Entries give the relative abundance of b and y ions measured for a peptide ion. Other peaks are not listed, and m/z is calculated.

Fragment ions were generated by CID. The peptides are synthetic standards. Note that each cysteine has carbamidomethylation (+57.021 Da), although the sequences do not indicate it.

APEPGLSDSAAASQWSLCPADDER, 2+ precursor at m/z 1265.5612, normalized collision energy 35
395.193(1) "b4+"
419.188(4) "y3+"
452.214(1) "b5+"
534.215(2) "y4+"
565.298(3) "b6+"
605.253(2) "y5+"
652.330(1) "b7+"
702.305(38) "y6+"
732.315(1) "y12++"
767.357(10) "b8+"
854.389(2) "b9+"
862.336(32) "y7+"
882.386(1) "y16++"
925.426(4) "b10+"
975.420(11) "y8+"
983.416(1) "y18++"
996.463(7) "b11+"
1062.452(30) "y9+"
1067.500(8) "b12+"
1068.469(4) "y20++"
1116.995(100) "y21++"
1154.532(4) "b13+"
1181.516(4) "y22++"
1230.043(5) "y23++"
1248.531(22) "y10+"
1282.591(3) "b14+"
1376.590(5) "y11+"
1463.622(21) "y12+"
1468.670(8) "b15+"
1534.659(17) "y13+"
1555.702(3) "b16+"
1605.696(13) "y14+"
1668.786(9) "b17+"
1676.733(4) "y15+"
1763.765(19) "y16+"
1828.817(12) "b18+"
1878.792(4) "y17+"
1925.870(1) "b19+"
1965.824(6) "y18+"
1996.907(1) "b20+"

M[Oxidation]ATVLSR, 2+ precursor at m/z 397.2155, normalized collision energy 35
175.119(15) "y1+"
219.080(89) "b2+"
237.655(1) "y4++"
262.151(34) "y2+"
288.179(5) "y5++"
320.127(30) "b3+"
375.235(77) "y3+"
419.196(5) "b4+"
474.303(61) "y4+"
532.280(9) "b5+"
575.351(100) "y5+"
619.312(4) "b6+"
646.388(29) "y6+"

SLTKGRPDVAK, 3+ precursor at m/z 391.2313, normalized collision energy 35
147.113(3) "y1+"
159.113(1) "y3++"
201.123(8) "b2+"
218.150(1) "y2+"
244.147(1) "b5++"
265.153(1) "y5++"
302.171(2) "b3+"
317.218(8) "y3+"
322.198(4) "b6++"
343.203(1) "y6++"
370.724(2) "b7++"
371.714(12) "y7++"
428.238(13) "b8++"
430.266(1) "b4+"
432.245(1) "y4+"
435.761(12) "y8++"
477.772(10) "b9++"
486.285(100) "y9++"
513.291(19) "b10++"
529.298(2) "y5+"
542.827(1) "y10++"
643.389(1) "b6+"
685.399(1) "y6+"
742.421(1) "y7+"
855.468(1) "b8+"
870.516(1) "y8+"
954.537(1) "b9+"

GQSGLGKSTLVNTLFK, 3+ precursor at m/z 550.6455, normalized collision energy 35
186.087(7) "b2+"
204.136(1) "y3++"
273.119(2) "b3+"
294.181(4) "y2+"
311.682(1) "y5++"
314.674(1) "b7++"
330.141(1) "b4+"
358.190(1) "b8++"
361.216(4) "y6++"
407.265(1) "y3+"
408.714(3) "b9++"
417.758(5) "y7++"
443.225(7) "b5+"
465.256(18) "b10++"
468.282(1) "y8++"
508.313(4) "y4+"
511.798(1) "y9++"
514.790(7) "b11++"
571.812(2) "b12++"
575.845(1) "y10++"
604.356(15) "y11++"
622.336(18) "b13++"
622.356(18) "y5+"
628.341(2) "b7+"
660.898(6) "y12++"
678.878(8) "b14++"
689.409(25) "y13++"
715.373(4) "b8+"
721.424(31) "y6+"
732.925(100) "y14++"
752.412(7) "b15++"
816.421(3) "b9+"
834.508(8) "y7+"
929.505(2) "b10+"
935.556(1) "y8+"
1022.588(1) "y9+"
1028.573(1) "b11+"
1150.683(1) "y10+"
1243.664(1) "b13+"

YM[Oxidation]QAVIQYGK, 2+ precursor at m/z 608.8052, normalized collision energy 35
204.134(6) "y2+"
311.106(29) "b2+"
354.208(1) "y6++"
367.198(39) "y3+"
439.165(14) "b3+"
453.756(1) "y8++"
495.256(31) "y4+"
510.202(18) "b4+"
527.273(13) "y9++"
707.409(35) "y6+"
722.354(18) "b6+"
778.446(35) "y7+"
850.413(11) "b7+"
906.504(100) "y8+"
1013.476(10) "b8+"
1053.540(1) "y9+"
1070.498(2) "b9+"

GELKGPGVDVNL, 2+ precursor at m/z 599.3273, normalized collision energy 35
187.071(9) "b2+"
246.145(40) "y2+"
300.155(12) "b3+"
320.177(1) "b7++"
345.213(11) "y3+"
427.224(2) "b9++"
428.250(10) "b4+"
449.753(1) "y9++"
460.240(33) "y4+"
476.759(8) "b10++"
485.272(9) "b5+"
506.295(100) "y10++"
533.780(73) "b11++"
559.309(4) "y5+"
570.817(3) "y11++"
582.325(8) "b6+"
616.330(1) "y6+"
639.346(7) "b7+"
713.383(11) "y7+"
738.414(88) "b8+"
770.404(45) "y8+"
853.441(31) "b9+"
898.499(32) "y9+"
952.510(73) "b10+"
1011.583(12) "y10+"
1066.553(4) "b11+"

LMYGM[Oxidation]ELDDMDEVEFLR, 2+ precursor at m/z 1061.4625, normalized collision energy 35
408.195(2) "b3+"
435.271(19) "y3+"
465.217(2) "b4+"
564.314(43) "y4+"
577.263(1) "y9++"
612.252(5) "b5+"
663.382(22) "y5+"
691.319(1) "y11++"
741.295(5) "b6+"
792.425(17) "y6+"
829.358(6) "y13++"
854.379(9) "b7+"
857.869(9) "y14++"
907.452(33) "y7+"
939.400(100) "y15++"
969.406(13) "b8+"
1004.920(6) "y16++"
1038.492(17) "y8+"
1084.433(5) "b9+"
1153.519(23) "y9+"
1215.473(8) "b10+"
1268.546(38) "y10+"
1330.500(8) "b11+"
1381.630(18) "y11+"
1459.543(7) "b12+"
1510.673(9) "y12+"
1558.611(13) "b13+"
1657.708(4) "y13+"
1687.654(13) "b14+"
1714.730(14) "y14+"
1834.722(3) "b15+"
1877.793(2) "y15+"
1947.806(6) "b16+"

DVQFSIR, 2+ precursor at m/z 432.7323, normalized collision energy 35
175.119(8) "y1+"
215.103(44) "b2+"
288.203(7) "y2+"
325.685(87) "y5++"
343.161(38) "b3+"
375.219(30) "y6++"
375.235(30) "y3+"
490.230(13) "b4+"
522.303(84) "y4+"
577.262(4) "b5+"
650.362(100) "y5+"
690.346(2) "b6+"
749.430(1) "y6+"

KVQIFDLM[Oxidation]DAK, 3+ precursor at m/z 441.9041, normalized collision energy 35
147.113(4) "y1+"
167.092(1) "y3++"
178.618(1) "b3++"
218.150(7) "y2+"
228.171(5) "b2+"
235.160(2) "b4++"
240.610(2) "y4++"
297.152(22) "y5++"
308.694(48) "b5++"
333.177(13) "y3+"
354.665(27) "y6++"
356.229(24) "b3+"
366.208(18) "b6++"
422.750(28) "b7++"
428.199(41) "y7++"
469.313(100) "b4+"
480.212(33) "y4+"
484.742(10) "y8++"
496.268(14) "b8++"
548.771(9) "y9++"
553.781(6) "b9++"
589.300(15) "b10++"
593.296(26) "y5+"
598.305(9) "y10++"
616.382(17) "b5+"
708.323(88) "y6+"
731.409(22) "b6+"
844.493(2) "b7+"
855.392(5) "y7+"

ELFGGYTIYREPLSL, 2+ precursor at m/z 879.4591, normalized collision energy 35
332.218(2) "y3+"
390.202(2) "b3+"
429.271(42) "y4+"
439.243(1) "y7++"
447.224(1) "b4+"
504.245(3) "b5+"
546.308(7) "y9++"
558.313(20) "y5+"
656.351(5) "y11++"
665.327(3) "b11++"
667.309(15) "b6+"
684.862(4) "y12++"
713.854(12) "b12++"
714.414(83) "y6+"
758.396(47) "y13++"
768.356(11) "b7+"
770.396(93) "b13++"
813.912(100) "b14++"
881.440(2) "b8+"
990.562(36) "y8+"
1044.504(20) "b9+"
1091.609(61) "y9+"
1200.605(61) "b10+"
1254.673(13) "y10+"
1311.694(40) "y11+"
1329.647(87) "b11+"
1368.716(22) "y12+"
1426.700(1) "b12+"
1515.784(13) "y13+"
1539.784(8) "b13+"
1626.816(1) "b14+"